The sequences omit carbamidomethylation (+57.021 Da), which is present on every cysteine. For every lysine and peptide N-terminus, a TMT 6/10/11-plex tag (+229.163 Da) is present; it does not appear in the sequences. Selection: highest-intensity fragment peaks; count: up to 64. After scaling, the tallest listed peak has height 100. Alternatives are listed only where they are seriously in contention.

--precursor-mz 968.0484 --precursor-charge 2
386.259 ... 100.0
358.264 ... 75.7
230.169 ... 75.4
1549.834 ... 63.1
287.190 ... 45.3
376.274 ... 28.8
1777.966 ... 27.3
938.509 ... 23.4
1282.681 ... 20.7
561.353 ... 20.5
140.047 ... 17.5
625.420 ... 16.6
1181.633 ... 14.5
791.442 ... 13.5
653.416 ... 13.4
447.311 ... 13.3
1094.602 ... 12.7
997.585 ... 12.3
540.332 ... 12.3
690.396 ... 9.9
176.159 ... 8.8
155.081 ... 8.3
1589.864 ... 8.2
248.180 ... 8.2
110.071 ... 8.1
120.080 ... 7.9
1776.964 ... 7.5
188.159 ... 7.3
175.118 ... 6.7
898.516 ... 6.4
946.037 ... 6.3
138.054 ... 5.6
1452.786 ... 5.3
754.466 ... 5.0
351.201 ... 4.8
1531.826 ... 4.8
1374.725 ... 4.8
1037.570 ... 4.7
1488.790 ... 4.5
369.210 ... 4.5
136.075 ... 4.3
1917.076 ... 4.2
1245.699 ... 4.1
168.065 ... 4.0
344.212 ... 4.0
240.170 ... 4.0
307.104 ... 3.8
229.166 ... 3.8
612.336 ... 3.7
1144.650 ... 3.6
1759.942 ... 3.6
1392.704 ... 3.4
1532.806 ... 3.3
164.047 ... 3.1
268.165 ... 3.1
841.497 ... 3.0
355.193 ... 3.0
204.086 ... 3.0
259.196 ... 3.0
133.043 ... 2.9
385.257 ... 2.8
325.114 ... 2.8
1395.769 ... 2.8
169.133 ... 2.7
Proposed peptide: GVPGITSGVFTENAK - 99%
PTMs: only the fixed ones; Theoretical neutral mass: 1934.0879 Da; Mass error: -2.9 ppm; Share of listed intensity explained: 78%; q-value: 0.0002; Residues whose order the peaks leave open: none
Peaks accounted for: 386.259 b2; 358.264 a2; 230.169 cleaved tag; 1549.834 y13; 287.190 b1; 376.274 y1; 938.509 y6; 1282.681 y10; 561.353 y3; 625.420 a5; 1181.633 y9; 791.442 y5; 653.416 b5; 447.311 y2; 1094.602 y8; 997.585 b9; 540.332 b4; 690.396 y4; 155.081 internal-PG; 120.080 immonium F; 898.516 b8; 1452.786 y12; 754.466 b6; 1531.826 y13-H2O; 1037.570 y7; 1488.790 b13; 369.210 internal-PGIT; 1245.699 b11; 1144.650 b10; 1532.806 y13-NH3; 268.165 internal-PGI; 841.497 b7; 259.196 a1; 1395.769 y11

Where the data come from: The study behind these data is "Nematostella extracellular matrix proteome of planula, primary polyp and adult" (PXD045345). The sample was sourced from Nematostella vectensis. Experimental condition: material: decellularized mesoglea (extracellular matrix). Enzyme used for proteolysis: trypsin. Instrument = Q Exactive.